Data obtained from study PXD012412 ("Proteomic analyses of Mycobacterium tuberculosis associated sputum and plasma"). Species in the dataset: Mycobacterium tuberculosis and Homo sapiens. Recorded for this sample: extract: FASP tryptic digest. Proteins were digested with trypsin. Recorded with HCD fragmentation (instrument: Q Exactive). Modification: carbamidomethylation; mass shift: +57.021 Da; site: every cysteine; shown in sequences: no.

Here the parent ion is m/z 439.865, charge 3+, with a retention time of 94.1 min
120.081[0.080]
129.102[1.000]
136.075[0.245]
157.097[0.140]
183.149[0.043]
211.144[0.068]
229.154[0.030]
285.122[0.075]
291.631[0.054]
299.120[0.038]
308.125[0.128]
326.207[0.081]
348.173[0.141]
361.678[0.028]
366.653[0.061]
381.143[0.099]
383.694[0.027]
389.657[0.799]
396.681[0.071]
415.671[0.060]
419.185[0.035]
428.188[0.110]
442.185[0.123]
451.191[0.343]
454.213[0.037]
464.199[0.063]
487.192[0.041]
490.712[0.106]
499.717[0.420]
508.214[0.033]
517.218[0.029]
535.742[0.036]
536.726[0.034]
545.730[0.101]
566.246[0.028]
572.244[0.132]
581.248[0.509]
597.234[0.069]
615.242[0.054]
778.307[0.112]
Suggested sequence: unassigned